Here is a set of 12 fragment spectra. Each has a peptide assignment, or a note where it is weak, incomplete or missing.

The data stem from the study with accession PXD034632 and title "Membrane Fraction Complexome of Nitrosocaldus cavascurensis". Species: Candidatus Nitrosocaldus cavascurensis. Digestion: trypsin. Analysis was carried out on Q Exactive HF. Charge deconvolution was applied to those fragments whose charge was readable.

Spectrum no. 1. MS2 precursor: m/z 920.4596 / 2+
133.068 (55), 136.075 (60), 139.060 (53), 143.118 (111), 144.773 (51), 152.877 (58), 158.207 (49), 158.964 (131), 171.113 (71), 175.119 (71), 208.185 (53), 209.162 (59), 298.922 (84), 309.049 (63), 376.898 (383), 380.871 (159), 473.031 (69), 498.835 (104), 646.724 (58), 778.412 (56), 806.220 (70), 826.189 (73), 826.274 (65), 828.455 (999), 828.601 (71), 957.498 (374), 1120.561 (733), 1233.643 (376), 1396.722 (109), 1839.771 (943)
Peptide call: GLEGSYLYEPSLEQVR
Confidence: 90%
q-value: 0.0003 | Neutral mass: 1838.905 Da | Order taken from the database: G1-L2, E3-Y6, P10-V15
Assigned peaks: 828.455: y7, 1120.561: y9, 1233.643: y10, 957.498: y8, 143.118: a2, 171.113: b2, 175.119: y1, 136.075: imm. Y

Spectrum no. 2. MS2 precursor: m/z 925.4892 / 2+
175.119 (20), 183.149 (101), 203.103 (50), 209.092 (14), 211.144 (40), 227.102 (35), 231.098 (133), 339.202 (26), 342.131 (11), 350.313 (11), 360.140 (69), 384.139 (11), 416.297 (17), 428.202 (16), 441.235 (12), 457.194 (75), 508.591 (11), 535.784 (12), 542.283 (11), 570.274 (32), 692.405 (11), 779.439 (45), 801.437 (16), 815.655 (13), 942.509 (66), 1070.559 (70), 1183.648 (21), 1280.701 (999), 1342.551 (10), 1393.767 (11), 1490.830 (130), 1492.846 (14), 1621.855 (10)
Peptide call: TEEPIPLQYSFELKR
Confidence: 99%
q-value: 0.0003 | Neutral mass: 1848.964 Da | Order taken from the database: T1-E2, F11-E12, L13-K14
Assigned peaks: 1280.701: y10, 231.098: b2, 1490.830: y12, 183.149: internal PI-CO, 457.194: b4, 1070.559: y8, 360.140: b3, 942.509: y7, 203.103: a2, 779.439: y6, 211.144: internal PI, 227.102: internal EP, 570.274: b5, 339.202: internal PLQ, 1183.648: y9, 175.119: y1, 416.297: y3, 801.437: y13-H2O^2, 209.092: internal EP-H2O, 535.784: y8^2, 1393.767: y11, 542.283: a5, 692.405: y5, 342.131: b3-H2O

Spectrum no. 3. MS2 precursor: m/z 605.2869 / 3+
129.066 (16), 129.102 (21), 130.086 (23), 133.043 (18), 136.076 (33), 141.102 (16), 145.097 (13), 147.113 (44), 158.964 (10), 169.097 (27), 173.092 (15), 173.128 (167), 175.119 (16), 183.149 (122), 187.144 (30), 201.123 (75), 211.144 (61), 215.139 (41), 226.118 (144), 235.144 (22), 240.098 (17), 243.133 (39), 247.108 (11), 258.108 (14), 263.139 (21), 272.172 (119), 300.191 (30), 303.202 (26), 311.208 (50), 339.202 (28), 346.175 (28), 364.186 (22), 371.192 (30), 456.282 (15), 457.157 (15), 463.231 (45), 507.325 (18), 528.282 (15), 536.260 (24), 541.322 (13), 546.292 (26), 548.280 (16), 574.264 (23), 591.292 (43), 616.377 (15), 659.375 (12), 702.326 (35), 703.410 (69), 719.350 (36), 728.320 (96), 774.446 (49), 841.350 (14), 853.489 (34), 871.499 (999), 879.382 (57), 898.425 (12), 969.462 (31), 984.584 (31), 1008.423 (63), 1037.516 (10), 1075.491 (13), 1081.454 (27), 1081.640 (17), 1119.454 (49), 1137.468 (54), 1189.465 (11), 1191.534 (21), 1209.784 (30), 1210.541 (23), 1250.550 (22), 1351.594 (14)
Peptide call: SIVYTIEEC[+57.0215]QQC[+57.0215]GVK
Confidence: 99%
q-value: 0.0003 | Neutral mass: 1812.839 Da | Order taken from the database: S1-I2, Y4-T5, G13-V14
Assigned peaks: 173.128: a2, 201.123: b2, 1008.423: y8, 879.382: y7, 1137.468: y9, 1119.454: y9-H2O, 463.231: y4, 147.113: y1, 591.292: y5, 719.350: y6, 702.326: y6-NH3, 136.076: imm. Y, 300.191: b3, 346.175: internal VYT-H2O, 546.292: b5-H2O, 303.202: y3, 130.086: y1-NH3, 574.264: y5-NH3, 1250.550: y10, 364.186: internal VYT, 129.102: y1-H2O, 133.043: imm. C(cam), 659.375: b6-H2O

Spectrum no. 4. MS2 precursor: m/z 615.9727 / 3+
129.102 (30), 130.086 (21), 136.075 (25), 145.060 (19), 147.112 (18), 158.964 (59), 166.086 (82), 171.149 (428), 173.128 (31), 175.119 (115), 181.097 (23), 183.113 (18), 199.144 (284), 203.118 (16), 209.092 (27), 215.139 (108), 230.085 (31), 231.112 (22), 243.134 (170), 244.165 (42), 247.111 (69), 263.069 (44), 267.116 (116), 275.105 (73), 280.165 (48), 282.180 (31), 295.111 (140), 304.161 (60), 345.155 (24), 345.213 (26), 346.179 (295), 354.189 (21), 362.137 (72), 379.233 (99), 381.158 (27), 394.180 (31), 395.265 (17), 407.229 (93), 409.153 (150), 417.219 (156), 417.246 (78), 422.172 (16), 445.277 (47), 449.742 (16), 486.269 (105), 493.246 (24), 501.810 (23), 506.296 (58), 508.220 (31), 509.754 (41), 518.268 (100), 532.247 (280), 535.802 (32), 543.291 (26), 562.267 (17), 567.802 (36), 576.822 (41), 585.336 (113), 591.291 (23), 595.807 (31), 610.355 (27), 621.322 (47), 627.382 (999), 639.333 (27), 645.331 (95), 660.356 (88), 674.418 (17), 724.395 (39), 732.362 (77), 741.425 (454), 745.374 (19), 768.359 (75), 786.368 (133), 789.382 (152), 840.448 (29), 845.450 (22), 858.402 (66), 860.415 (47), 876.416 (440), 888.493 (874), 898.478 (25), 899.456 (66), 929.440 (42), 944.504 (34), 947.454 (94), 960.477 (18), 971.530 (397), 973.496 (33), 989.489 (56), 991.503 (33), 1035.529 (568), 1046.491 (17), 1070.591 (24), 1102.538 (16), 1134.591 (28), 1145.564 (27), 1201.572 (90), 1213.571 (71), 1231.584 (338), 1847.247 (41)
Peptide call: EPVVVDM[+15.9949]LASGSIDANGR
Confidence: 99%
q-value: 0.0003 | Neutral mass: 1844.896 Da | Order taken from the database: E1-D6, N16-G17
Assigned peaks: 876.416: y9, 346.179: y3, 532.247: y5, 417.219: y4, 789.382: y8, 786.368: b7, 175.119: y1, 645.331: y6, 947.454: y10, 407.229: b4-H2O, 1201.572: b12, 732.362: y7, 768.359: b7-H2O, 362.137: internal VDM[+15.9949], 899.456: b8, 858.402: y9-H2O, 506.296: b5-H2O, 621.322: b6-H2O, 929.440: y10-H2O, 209.092: b2-H2O, 639.333: b6, 395.265: internal PVVV

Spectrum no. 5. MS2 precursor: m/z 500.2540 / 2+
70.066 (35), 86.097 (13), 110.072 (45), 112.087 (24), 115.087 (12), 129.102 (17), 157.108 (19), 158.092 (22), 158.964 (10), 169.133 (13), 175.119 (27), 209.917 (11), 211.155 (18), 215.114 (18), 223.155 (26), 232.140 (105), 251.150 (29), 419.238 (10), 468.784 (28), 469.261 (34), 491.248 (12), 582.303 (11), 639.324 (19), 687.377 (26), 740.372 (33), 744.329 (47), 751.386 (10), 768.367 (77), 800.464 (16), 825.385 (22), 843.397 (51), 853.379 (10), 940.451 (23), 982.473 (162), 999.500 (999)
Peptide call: RVYYGEGR
Confidence: 99%
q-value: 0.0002 | Neutral mass: 998.493 Da | Order taken from the database: none
Assigned peaks: 999.500: p, 232.140: y2, 768.367: b6, 843.397: y7, 744.329: y6, 740.372: a6, 175.119: y1, 112.087: imm. R-NH3, 158.092: y1-NH3, 825.385: b7, 157.108: y1-H2O, 639.324: b5, 215.114: y2-NH3, 491.248: p-H2O^2, 582.303: b4, 419.238: b3

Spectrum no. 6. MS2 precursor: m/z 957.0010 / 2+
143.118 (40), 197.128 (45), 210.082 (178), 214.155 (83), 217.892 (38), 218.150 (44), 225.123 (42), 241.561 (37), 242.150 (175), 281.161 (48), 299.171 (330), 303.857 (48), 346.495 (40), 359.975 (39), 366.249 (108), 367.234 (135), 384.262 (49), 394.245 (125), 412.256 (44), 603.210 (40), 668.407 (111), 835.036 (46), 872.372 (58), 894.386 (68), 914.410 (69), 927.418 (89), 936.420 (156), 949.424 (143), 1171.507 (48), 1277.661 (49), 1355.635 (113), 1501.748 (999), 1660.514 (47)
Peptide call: QLGIPEFAC[+57.0215]TQHSILAK
Confidence: 90%
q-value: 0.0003 | Neutral mass: 1911.987 Da | Order taken from the database: Q1-L2, P5-Q11, H12-L15, A16-K17
Assigned peaks: 1501.748: y13, 299.171: b3, 242.150: b2, 394.245: b4-H2O, 668.407: y6, 214.155: a2, 384.262: a4, 281.161: b3-H2O, 412.256: b4, 218.150: y2, 225.123: b2-NH3

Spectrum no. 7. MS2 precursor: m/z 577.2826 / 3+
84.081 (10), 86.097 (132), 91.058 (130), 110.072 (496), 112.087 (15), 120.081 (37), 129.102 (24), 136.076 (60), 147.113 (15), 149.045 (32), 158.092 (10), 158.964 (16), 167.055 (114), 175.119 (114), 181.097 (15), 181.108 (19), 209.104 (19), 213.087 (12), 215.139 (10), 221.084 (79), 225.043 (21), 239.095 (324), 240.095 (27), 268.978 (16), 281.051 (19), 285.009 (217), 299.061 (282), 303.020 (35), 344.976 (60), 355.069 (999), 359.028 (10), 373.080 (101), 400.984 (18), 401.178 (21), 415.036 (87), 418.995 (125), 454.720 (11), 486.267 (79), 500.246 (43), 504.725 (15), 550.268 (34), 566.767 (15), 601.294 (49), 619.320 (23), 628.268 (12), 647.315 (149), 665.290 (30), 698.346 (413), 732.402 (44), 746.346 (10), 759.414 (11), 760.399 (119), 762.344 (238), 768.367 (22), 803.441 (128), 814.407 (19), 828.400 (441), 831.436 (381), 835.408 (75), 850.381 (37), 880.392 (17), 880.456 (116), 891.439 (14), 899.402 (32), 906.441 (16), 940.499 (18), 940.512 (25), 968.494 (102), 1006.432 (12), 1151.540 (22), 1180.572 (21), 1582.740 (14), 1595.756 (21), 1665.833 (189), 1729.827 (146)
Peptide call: RDEVFIAHPDM[+15.9949]LDR
Confidence: 99%
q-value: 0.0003 | Neutral mass: 1728.826 Da | Order taken from the database: R1-E3, M11-D13
Assigned peaks: 110.072: imm. H, 698.346: y6-CH4SO, 831.436: b7, 762.344: y6, 647.315: b5, 1729.827: p, 86.097: imm. L/I, 803.441: a7, 760.399: b6, 175.119: y1, 968.494: b8, 486.267: y4-CH4SO, 835.408: y7-CH4SO, 601.294: y5-CH4SO, 732.402: a6, 500.246: b4, 120.081: imm. F, 550.268: y4, 899.402: y7, 665.290: y5, 619.320: a5, 1180.572: b10, 401.178: b3, 814.407: b7-NH3, 940.499: a8, 906.441: y8-CH4SO, 112.087: imm. R-NH3, 158.092: y1-NH3

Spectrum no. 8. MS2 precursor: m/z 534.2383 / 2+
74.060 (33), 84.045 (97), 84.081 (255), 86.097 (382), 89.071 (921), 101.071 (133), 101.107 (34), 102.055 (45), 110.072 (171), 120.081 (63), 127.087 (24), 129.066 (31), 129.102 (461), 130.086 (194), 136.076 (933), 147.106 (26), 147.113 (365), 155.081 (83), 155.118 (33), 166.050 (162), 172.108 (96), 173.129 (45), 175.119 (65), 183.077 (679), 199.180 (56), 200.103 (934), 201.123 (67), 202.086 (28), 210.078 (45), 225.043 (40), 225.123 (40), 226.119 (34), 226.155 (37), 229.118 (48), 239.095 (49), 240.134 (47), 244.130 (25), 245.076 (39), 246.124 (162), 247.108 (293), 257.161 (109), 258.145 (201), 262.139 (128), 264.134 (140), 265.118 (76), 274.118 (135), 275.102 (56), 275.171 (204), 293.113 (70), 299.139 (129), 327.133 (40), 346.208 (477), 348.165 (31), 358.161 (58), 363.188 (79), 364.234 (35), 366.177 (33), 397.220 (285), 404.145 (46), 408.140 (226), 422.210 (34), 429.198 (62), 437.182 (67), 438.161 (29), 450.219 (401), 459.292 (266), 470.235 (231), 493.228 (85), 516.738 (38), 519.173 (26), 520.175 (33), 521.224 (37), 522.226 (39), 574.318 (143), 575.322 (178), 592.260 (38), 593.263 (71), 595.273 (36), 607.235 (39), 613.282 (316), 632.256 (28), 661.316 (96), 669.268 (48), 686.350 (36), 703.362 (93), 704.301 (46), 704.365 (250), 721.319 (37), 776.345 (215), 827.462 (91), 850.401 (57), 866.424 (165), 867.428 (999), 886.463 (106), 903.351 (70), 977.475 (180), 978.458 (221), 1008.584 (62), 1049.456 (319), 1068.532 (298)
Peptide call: QYYYSTDK
Confidence: 99%
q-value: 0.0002 | Neutral mass: 1066.462 Da | Order taken from the database: Q1-Y2
Assigned peaks: 136.076: imm. Y, 129.102: y1-H2O, 450.219: y4, 147.113: y1, 613.282: y5, 84.081: imm. K-NH3, 776.345: y6, 130.086: y1-NH3, 264.134: a2, 274.118: b2-H2O, 101.071: a1, 262.139: y2, 84.045: imm. Q-NH3, 363.188: y3, 903.351: b7-H2O, 437.182: b3-H2O, 275.102: b2-NH3, 595.273: y5-H2O, 101.107: imm. K, 74.060: imm. T, 438.161: b3-NH3, 244.130: y2-H2O

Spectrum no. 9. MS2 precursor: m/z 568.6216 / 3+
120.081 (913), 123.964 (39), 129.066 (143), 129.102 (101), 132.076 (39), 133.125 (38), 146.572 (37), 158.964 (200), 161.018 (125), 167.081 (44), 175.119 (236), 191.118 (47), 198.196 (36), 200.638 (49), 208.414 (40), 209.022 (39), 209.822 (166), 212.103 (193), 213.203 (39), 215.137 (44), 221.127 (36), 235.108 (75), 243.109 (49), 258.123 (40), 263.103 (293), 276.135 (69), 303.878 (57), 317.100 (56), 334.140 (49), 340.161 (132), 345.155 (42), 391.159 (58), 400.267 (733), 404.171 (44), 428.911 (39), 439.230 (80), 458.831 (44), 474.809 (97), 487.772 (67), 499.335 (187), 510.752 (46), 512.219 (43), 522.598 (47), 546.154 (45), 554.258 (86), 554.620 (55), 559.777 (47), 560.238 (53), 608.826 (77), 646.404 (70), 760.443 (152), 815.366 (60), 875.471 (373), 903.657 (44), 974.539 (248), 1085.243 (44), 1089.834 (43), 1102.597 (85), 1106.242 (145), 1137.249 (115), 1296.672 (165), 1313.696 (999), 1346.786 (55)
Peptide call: GAFDPNQVDNFVPKR
Confidence: 99%
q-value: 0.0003 | Neutral mass: 1702.843 Da | Order taken from the database: G1-A2, P13-K14
Assigned peaks: 1313.696: y11, 120.081: imm. F, 400.267: y3, 875.471: y7, 263.103: internal FD, 974.539: y8, 175.119: y1, 212.103: internal PN, 499.335: y4, 1296.672: y11-NH3, 760.443: y6, 129.066: b2, 340.161: internal PNQ, 554.258: internal PNQVD, 1102.597: y9, 439.230: internal PNQV, 608.826: y10^2, 235.108: internal FD-CO, 646.404: y5, 276.135: b3, 487.772: y8^2, 391.159: b4, 200.638: y3^2, 243.109: internal NQ, 334.140: internal AFD, 258.123: b3-H2O

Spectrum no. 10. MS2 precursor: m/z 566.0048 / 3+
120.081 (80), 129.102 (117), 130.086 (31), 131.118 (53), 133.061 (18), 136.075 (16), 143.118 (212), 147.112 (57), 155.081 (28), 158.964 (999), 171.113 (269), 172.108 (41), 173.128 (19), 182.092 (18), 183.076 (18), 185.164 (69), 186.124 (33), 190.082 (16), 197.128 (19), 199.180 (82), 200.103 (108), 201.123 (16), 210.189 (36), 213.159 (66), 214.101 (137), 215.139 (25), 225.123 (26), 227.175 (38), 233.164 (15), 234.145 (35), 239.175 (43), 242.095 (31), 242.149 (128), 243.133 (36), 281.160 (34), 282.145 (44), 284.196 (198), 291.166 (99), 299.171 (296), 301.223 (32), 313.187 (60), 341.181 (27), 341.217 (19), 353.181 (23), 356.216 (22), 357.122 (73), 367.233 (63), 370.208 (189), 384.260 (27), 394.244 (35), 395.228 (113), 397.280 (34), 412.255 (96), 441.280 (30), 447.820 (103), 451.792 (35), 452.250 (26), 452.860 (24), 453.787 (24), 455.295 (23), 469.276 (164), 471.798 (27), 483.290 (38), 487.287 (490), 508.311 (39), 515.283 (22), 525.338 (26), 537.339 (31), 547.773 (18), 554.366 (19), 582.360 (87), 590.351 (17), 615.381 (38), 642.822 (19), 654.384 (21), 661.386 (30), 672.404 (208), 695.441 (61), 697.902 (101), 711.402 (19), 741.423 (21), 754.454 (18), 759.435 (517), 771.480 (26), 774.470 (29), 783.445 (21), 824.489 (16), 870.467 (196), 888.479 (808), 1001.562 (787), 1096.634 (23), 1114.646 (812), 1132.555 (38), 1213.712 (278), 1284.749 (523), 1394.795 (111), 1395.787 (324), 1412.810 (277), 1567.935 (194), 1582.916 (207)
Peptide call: LGIQAVLLESGKPVGSK
Confidence: 99%
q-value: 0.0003 | Neutral mass: 1694.993 Da | Order taken from the database: P13-V14
Assigned peaks: 1114.646: y11, 888.479: y9, 1001.562: y10, 1284.749: y13, 759.435: y8, 487.287: y5, 1395.787: y14-NH3, 299.171: internal GIQ, 1213.712: y12, 1412.810: y14, 171.113: b2, 143.118: a2, 672.404: y7, 1582.916: y16, 284.196: b3, 870.467: y9-H2O, 370.208: internal GIQA, 469.276: y5-H2O, 242.149: internal IQ, 129.102: y1-H2O, 395.228: b4-NH3, 1394.795: y14-H2O, 200.103: internal QA, 697.902: y14-H2O^2, 291.166: y3, 412.255: b4, 582.360: b6, 199.180: internal LL-CO, 185.164: internal VL-CO, 213.159: internal VL, 695.441: b7, 313.187: internal IQA, 147.112: y1, 172.108: internal QA-CO, 483.290: b5, 615.381: y6, 227.175: internal LL, 243.133: internal LE, 394.244: b4-H2O, 234.145: y2, 397.280: internal AVLL, 186.124: internal GK, 130.086: y1-NH3, 341.181: internal PVGS, 384.260: a4, 225.123: internal LE-H2O, 215.139: internal LE-CO, 1096.634: y11-H2O, 455.295: a5, 356.216: internal LLE, 741.423: y8-H2O, 783.445: y16-NH3^2, 554.366: a6, 197.128: internal PV

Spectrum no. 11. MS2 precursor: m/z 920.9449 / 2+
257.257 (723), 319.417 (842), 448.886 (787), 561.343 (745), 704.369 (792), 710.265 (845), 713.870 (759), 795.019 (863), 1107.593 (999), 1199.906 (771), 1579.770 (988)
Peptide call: NFGGVSGDLFGATNELSR
Confidence: 60%
Neutral mass: 1839.875 Da
Assigned peaks: 1107.593: y10, 1579.770: b16

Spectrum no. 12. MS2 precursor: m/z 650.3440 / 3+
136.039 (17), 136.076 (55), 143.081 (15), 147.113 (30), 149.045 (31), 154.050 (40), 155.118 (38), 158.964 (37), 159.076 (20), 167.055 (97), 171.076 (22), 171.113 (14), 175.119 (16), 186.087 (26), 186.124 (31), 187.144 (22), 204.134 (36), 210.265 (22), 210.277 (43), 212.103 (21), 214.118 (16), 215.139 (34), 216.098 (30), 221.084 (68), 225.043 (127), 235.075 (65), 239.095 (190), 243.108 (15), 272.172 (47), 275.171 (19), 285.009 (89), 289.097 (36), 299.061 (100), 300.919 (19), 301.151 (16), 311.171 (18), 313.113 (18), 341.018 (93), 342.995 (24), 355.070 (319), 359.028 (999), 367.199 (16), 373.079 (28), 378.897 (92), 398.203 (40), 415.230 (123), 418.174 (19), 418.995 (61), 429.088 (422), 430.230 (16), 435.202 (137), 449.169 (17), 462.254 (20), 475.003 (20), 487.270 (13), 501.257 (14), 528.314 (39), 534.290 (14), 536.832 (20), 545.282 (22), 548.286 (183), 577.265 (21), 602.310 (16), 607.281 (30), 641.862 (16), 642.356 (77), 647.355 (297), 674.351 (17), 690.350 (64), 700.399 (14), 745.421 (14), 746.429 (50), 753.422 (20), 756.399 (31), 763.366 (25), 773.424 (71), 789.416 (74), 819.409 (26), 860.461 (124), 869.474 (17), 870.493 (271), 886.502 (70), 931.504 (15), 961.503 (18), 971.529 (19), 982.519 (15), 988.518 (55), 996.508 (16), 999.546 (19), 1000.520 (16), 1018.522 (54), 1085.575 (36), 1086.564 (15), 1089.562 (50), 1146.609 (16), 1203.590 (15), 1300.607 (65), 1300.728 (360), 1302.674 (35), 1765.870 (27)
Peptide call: SM[+15.9949]VDKIVATGANVVIC[+57.0215]QK
Confidence: 99%
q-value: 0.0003 | Neutral mass: 1948.010 Da | Order taken from the database: S1-M2, V3-D4
Assigned peaks: 647.355: y5, 548.286: y4, 435.202: y3, 860.461: b8, 789.416: b7, 235.075: b2, 690.350: b6, 988.518: y9, 1018.522: b10, 1089.562: b11, 746.429: y6, 1302.674: b13, 147.113: y1, 545.282: b11^2, 171.076: b2-CH4SO, 577.265: b5, 275.171: y2, 418.174: y3-NH3, 961.503: b9, 449.169: b4, 1000.520: b10-H2O, 602.310: b12^2, 301.151: internal ATGA, 931.504: y8, 243.108: internal GAN, 501.257: b10-NH3^2